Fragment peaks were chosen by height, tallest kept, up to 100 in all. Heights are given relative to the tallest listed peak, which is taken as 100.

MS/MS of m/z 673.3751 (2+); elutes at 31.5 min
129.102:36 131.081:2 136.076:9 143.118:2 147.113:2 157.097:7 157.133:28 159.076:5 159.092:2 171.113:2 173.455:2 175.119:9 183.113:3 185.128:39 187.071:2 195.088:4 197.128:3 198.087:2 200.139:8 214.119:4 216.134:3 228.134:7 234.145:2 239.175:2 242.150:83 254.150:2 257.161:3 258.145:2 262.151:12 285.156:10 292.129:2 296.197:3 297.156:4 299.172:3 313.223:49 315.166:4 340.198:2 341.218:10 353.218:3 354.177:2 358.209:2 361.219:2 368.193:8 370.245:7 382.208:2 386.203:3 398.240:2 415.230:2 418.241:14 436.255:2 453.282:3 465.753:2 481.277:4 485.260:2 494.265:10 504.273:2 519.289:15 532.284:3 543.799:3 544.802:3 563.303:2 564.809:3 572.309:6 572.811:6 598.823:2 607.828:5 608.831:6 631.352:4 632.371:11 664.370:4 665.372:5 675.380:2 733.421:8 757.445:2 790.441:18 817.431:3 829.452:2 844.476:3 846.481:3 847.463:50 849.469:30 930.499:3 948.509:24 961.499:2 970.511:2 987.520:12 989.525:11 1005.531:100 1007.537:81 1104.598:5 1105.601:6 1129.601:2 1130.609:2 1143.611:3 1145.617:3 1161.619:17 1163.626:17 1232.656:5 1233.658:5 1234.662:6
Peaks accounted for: {"175.119": "y1 +R", "262.151": "y2 +S", "361.219": "y3 +V", "418.241": "y4 +G", "519.289": "y5 +T", "632.371": "y6 +L", "733.421": "y7 +T", "790.441": "y8 +G", "847.463": "y9 +G", "948.509": "y10 +T", "1005.531": "y11 +G", "1104.598": "y12 +V", "1161.619": "y13 +G", "1232.656": "y14 +A", "185.128": "b2 +IA", "242.150": "b3 +G", "341.218": "b4 +V", "398.240": "b5 +G", "358.209": "y7-18^2", "829.452": "y9-18", "415.230": "y9-18^2", "930.499": "y10-18", "465.753": "y10-18^2", "987.520": "y11-18", "494.265": "y11-18^2", "543.799": "y12-18^2", "1143.611": "y13-18", "572.309": "y13-18^2", "607.828": "y14-18^2", "481.277": "b6-18", "157.133": "a2", "313.223": "a4", "370.245": "a5", "664.370": "parent-18^2", "129.102": "int. GV-28", "131.081": "int. GT-28", "157.097": "int. GV", "159.076": "int. GT", "214.119": "int. GVG", "228.134": "int. AGV", "258.145": "int. VGT", "285.156": "int. AGVG", "315.166": "int. GVGT", "572.811": "y13-18^2 M+1", "1105.601": "y12 M+1", "1233.658": "y14 M+1", "1234.662": "y14 M+2"}
Peptide call: IAGVGTGGTLTGVSR
Probability: 0.99
Lower-ranked matches: none close
Modified residues: none
Calculated monoisotopic mass: 1344.7361 Da
Mass error: -0.4 ppm
Share of listed intensity explained: 70%
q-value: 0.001
Measured neutral mass: 1344.736 Da
Peptide ends: one end was not made by the enzyme
Order not fixed by the main ion series: none

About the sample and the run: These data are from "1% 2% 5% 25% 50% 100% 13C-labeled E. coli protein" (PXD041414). The sample was prepared from Escherichia coli. Recorded for this sample: material: cells; medium: M9 minimal medium with glucose; extract: TCA-acetone protein extract, FASP tryptic digest; treatment: 13C-glucose labelling; dose: 5% 13C atom abundance. The proteins were cleaved with trypsin. The instrument in this experiment was Orbitrap Fusion; ions were fragmented by HCD.